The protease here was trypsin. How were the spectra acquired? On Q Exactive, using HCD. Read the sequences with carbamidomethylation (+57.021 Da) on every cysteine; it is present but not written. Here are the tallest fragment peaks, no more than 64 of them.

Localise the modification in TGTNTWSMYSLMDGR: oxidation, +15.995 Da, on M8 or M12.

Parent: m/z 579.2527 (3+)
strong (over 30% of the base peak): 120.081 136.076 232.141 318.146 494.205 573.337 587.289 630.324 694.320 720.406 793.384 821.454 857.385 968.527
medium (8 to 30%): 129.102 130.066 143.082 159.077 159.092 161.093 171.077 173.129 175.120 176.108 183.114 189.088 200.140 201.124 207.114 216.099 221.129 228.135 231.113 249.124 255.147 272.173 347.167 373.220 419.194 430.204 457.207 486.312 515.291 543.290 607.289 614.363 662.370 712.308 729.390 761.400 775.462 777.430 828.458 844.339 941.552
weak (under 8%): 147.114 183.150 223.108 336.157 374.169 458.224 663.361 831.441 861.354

The peptide is TGTNTWSMYSLM[Oxidation]DGR; the site is M12. A modification at M12 accounts for y4 at 494.205, y6 at 694.320 and y7 at 857.385, whereas one at M8 does not.

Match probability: 99%
Ion assignments: 175.12 y1, 232.14 y2, 347.17 y3, 494.21 y4, 607.29 y5, 694.32 y6, 857.39 y7, 159.08 b2, 374.17 b4, 430.20 y4-CH4SO, 543.29 y5-CH4SO, 630.32 y6-CH4SO, 793.38 y7-CH4SO, 457.21 b5-H2O, 861.35 b8-H2O, 136.08 Imm-Y, 159.09 Imm-W